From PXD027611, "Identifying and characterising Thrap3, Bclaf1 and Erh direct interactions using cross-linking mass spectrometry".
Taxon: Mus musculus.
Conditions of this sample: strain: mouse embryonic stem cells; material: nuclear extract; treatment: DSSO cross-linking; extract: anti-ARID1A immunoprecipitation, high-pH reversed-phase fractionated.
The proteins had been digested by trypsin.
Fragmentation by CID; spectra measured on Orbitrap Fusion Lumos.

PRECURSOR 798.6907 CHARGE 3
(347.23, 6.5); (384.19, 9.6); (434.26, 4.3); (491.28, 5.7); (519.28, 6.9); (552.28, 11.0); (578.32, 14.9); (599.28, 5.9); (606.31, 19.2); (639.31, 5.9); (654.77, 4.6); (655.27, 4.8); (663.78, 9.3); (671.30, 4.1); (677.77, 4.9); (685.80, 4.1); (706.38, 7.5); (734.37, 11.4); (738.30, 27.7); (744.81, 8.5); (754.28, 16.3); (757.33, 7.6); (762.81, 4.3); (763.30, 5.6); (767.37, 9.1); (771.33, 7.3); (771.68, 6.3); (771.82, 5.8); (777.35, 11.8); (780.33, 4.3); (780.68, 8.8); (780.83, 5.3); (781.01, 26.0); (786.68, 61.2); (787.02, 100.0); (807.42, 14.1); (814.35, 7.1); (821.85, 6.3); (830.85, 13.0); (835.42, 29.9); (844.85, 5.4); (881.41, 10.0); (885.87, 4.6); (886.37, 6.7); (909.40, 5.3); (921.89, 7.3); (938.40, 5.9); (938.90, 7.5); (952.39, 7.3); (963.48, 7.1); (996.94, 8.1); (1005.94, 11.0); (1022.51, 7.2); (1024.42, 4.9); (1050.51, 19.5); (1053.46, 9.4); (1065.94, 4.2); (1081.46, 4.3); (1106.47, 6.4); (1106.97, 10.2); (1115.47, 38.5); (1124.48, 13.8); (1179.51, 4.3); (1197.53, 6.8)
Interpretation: APNTPASGANGDGSM[Oxidation]SQTQS[Formyl]GSTVK
Conf.: possible, 45%
Close rivals: APNTPASGANGDGSM[Oxidation]SQT[Formyl]QSGSTVK - unlikely, 35%
Precursor neutral mass: 2393.050 Da
Labelled peaks, assuming the first:
(347.23, 6.5) (y3); (384.19, 9.6) (b4); (434.26, 4.3) (y4); (491.28, 5.7) (y5); (519.28, 6.9) (?); (552.28, 11.0) (b6); (578.32, 14.9) (?); (599.28, 5.9) (y11 2+); (606.31, 19.2) (y6); (639.31, 5.9) (b7); (654.77, 4.6) (?); (655.27, 4.8) (?); (663.78, 9.3) (?); (671.30, 4.1) (y13 2+); (677.77, 4.9) (?); (685.80, 4.1) (?); (706.38, 7.5) (?); (734.37, 11.4) (y7); (738.30, 27.7) (?); (744.81, 8.5) (?); (754.28, 16.3) (?); (757.33, 7.6) (y15 2+); (762.81, 4.3) (?); (763.30, 5.6) (?); (767.37, 9.1) (b9); (771.33, 7.3) (?); (771.68, 6.3) (?); (771.82, 5.8) (?); (777.35, 11.8) (precursor-CH4SO 3+); (780.33, 4.3) (?); (780.68, 8.8) (?); (780.83, 5.3) (?); (781.01, 26.0) (?); (786.68, 61.2) (?); (787.02, 100.0) (?); (807.42, 14.1) (?); (814.35, 7.1) (y16 2+); (821.85, 6.3) (?); (830.85, 13.0) (?); (835.42, 29.9) (y8); (844.85, 5.4) (?); (881.41, 10.0) (b10); (885.87, 4.6) (?); (886.37, 6.7) (?); (909.40, 5.3) (?); (921.89, 7.3) (y19 2+); (938.40, 5.9) (?); (938.90, 7.5) (?); (952.39, 7.3) (?); (963.48, 7.1) (y9); (996.94, 8.1) (y21-H2O 2+); (1005.94, 11.0) (y21 2+); (1022.51, 7.2) (?); (1024.42, 4.9) (?); (1050.51, 19.5) (y10); (1053.46, 9.4) (b12); (1065.94, 4.2) (?); (1081.46, 4.3) (?); (1106.47, 6.4) (?); (1106.97, 10.2) (?); (1115.47, 38.5) (?); (1124.48, 13.8) (?); (1179.51, 4.3) (b14-H2O); (1197.53, 6.8) (b14)